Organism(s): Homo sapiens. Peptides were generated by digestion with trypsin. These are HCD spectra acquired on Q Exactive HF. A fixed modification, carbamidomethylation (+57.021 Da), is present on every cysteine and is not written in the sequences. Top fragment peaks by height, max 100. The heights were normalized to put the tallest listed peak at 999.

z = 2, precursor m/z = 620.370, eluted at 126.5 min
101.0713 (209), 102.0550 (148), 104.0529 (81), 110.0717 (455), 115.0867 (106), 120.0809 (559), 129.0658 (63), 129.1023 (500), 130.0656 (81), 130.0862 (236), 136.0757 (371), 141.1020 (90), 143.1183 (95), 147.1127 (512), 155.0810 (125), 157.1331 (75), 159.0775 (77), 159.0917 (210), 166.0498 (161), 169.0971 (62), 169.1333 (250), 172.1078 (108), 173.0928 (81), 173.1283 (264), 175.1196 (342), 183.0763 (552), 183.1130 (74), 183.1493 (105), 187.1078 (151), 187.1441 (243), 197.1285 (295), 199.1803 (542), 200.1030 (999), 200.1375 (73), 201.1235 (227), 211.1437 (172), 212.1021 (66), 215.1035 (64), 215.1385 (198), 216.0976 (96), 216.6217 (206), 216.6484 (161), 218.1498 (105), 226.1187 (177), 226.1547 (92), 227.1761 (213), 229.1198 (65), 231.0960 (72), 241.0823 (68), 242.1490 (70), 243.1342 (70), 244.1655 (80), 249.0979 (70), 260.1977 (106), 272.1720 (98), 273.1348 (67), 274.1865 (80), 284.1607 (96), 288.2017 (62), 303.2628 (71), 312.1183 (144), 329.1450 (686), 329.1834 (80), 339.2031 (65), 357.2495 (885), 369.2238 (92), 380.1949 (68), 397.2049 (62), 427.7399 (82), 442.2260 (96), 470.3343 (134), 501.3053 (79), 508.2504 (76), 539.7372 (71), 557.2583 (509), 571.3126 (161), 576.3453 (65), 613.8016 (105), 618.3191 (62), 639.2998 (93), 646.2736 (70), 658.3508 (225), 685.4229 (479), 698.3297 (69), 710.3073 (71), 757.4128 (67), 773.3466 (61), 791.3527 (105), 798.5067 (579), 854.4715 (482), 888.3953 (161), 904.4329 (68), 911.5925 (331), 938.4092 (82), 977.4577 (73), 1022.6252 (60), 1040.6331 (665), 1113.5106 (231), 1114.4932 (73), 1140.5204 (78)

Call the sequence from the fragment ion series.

Charge 2+ and m/z 620.370 put the neutral mass of the precursor at 1238.725 Da.

Start at 19.018 (water plus a proton) and follow the y series from the C-terminus:
y1 147.1127: +128.0949 = K
y2 260.1977: +113.0850 = L/I
y3 357.2495: +97.0518 = P
y4 470.3343: +113.0848 = L/I
y6 685.4229: +215.0886 = a mass that would fit N + T, or Q + S
y7 798.5067: +113.0838 = L/I
y8 911.5925: +113.0858 = L/I
y9 1040.6331: +129.0406 = E
The last y ion falls 199.10 short of MH+, which corresponds to a mass that would fit A + Q

b ladder from the N-terminus, baseline proton = 1.007:
b2 200.1030: +199.0957 = a mass that would fit A + Q
b3 329.1450: +129.0420 = E
b4 442.2260: +113.0810 = L/I

The steps fix <gap 199.0957>ELL<gap 215.0886>LPLK, where a mass stands for residues that they leave open. Each L may be isoleucine.

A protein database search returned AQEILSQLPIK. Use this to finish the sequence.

199.0957: AQ, 199.096 by calculation
215.0886: SQ, 215.091 by calculation
The whole peptide comes to 1238.723 Da, against 1238.725 measured.

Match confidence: confident
Peak labels: 200.10 = b2 | 357.25 = y3 | 329.15 = b3 | 1040.63 = y9 | 798.51 = y7 | 183.08 = b2-17 | 147.11 = y1 | 129.10 = y1-18 | 685.42 = y6 | 911.59 = y8 | 130.09 = y1-17 | 101.07 = Imm-Q | 102.06 = Imm-E | 312.12 = b3-17 | 470.33 = y4 | 172.11 = a2 | 260.20 = y2 | 442.23 = b4 | 329.18 = int(LSQ) | 339.20 = int(QLP) | 1022.63 = y9-18